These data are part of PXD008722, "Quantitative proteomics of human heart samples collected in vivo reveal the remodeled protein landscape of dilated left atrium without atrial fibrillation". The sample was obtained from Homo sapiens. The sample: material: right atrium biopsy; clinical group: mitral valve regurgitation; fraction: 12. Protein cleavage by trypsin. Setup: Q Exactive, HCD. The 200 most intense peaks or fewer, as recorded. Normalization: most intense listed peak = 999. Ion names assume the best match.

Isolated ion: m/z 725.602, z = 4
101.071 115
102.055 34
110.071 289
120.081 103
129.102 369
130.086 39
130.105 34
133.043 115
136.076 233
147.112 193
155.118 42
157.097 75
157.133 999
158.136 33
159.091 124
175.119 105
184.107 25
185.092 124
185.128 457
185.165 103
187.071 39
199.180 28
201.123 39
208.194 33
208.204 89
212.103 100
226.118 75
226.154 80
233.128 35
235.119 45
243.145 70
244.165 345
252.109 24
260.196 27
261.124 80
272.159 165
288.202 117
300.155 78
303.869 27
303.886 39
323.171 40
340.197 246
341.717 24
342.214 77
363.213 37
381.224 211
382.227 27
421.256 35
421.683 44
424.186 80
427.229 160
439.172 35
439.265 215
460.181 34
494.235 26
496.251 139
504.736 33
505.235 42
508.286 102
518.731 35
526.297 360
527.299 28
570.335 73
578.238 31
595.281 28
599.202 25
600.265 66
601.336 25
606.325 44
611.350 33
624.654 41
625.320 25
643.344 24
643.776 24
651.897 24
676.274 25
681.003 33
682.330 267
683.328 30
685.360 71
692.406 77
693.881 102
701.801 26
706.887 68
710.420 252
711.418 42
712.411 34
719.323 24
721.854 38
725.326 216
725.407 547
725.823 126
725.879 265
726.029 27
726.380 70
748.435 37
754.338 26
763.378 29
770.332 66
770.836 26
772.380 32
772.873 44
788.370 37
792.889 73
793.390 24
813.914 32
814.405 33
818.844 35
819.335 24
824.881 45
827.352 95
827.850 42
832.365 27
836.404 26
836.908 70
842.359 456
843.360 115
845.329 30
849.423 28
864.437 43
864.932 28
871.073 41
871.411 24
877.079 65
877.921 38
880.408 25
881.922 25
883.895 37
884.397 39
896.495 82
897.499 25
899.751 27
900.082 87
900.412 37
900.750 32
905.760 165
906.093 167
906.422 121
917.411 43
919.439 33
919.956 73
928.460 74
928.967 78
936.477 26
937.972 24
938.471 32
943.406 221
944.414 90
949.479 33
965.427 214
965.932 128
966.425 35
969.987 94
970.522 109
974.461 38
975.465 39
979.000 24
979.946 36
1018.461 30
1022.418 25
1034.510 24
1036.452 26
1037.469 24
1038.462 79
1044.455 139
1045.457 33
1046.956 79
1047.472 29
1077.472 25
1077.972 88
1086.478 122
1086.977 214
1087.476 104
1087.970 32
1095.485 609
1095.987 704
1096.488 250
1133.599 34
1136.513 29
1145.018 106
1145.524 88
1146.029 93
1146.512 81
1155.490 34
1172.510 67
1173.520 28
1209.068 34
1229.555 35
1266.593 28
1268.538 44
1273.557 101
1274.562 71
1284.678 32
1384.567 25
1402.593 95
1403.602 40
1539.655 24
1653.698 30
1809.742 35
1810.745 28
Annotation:
m/z 147.11: y1
m/z 244.17: y2
m/z 381.22: y3
m/z 496.25: y4
m/z 682.33: y5
m/z 842.36: y6
m/z 421.68: y6^2
m/z 943.41: y7
m/z 1044.46: y8
m/z 1172.51: y9
m/z 1273.56: y10
m/z 1402.59: y11
m/z 701.80: y11^2
m/z 1539.66: y12
m/z 770.33: y12^2
m/z 1653.70: y13
m/z 827.35: y13^2
m/z 883.90: y14^2
m/z 965.43: y15^2
m/z 1046.96: y16^2
m/z 1095.49: y17^2
m/z 1145.02: y18^2
m/z 1209.07: y19^2
m/z 905.76: y22^3
m/z 185.13: b2
m/z 272.16: b3
m/z 611.35: b6
m/z 710.42: b7
m/z 970.52: b9
m/z 1133.60: b10
m/z 813.91: b14^2
m/z 864.44: b15^2
m/z 928.46: b16^2
m/z 979.00: b17^2
m/z 129.10: y1-H2O
m/z 130.09: y1-NH3
m/z 226.15: y2-H2O
m/z 363.21: y3-H2O
m/z 1155.49: y9-NH3
m/z 818.84: y13-NH3^2
m/z 1086.48: y17-H2O^2
m/z 1086.98: y17-NH3^2
m/z 1136.51: y18-NH3^2
m/z 692.41: b7-H2O
m/z 919.96: b16-NH3^2
m/z 969.99: b17-H2O^2
m/z 157.13: a2
m/z 157.10: internal-SP-CO
m/z 184.11: internal-PN-CO
m/z 185.09: internal-SP
m/z 201.12: internal-IS
m/z 212.10: internal-PN
m/z 233.13: internal-PY-CO
m/z 235.12: internal-HP
m/z 243.15: internal-NK
m/z 252.11: internal-NH
m/z 261.12: internal-PY
m/z 340.20: internal-PNK
m/z 342.21: internal-NKV
m/z 424.19: internal-PYY
m/z 427.23: internal-SPNK
m/z 439.17: internal-WDH
m/z 439.27: internal-PNKV
m/z 494.24: internal-INHE
m/z 599.20: internal-C(cam)WDH
m/z 788.37: internal-PYYINH
m/z 101.07: imm Q
m/z 102.06: imm E
m/z 110.07: imm H
m/z 133.04: imm C(cam)
m/z 136.08: imm Y
m/z 159.09: imm W
m/z 130.11: y1-H2O isotope
m/z 158.14: a2 isotope
m/z 382.23: y3 isotope
m/z 683.33: y5 isotope
m/z 711.42: b7 isotope
m/z 770.84: y12^2 isotope
m/z 827.85: y13^2 isotope
m/z 843.36: y6 isotope
m/z 864.93: b15^2 isotope
m/z 884.40: y14^2 isotope
m/z 906.09: y22^3 isotope
m/z 906.42: y22^3 2nd isotope
m/z 928.97: b16^2 isotope
m/z 944.41: y7 isotope
m/z 965.93: y15^2 isotope
m/z 1045.46: y8 isotope
m/z 1087.48: y17-NH3^2 isotope
m/z 1087.97: y17-NH3^2 2nd isotope
m/z 1095.99: y17^2 isotope
m/z 1096.49: y17^2 2nd isotope
m/z 1145.52: y18^2 isotope
m/z 1146.03: y18^2 2nd isotope
m/z 1173.52: y9 isotope
m/z 1274.56: y10 isotope
m/z 1403.60: y11 isotope
Candidates:
- AISPNKVPYYINHETQTTC(cam)WDHPK, probability 99%
PTMs: carbamidomethylation on C19
Molecular formula: C130H191N35O39S
Monoisotopic mass: 2898.3759 Da
Cleavages seen: 21 of 23
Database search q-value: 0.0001
Protein: Dystrophin (DMD, P11532)
Neutral mass: 2898.379 Da
Order taken from the database: A1-I2, P4-N5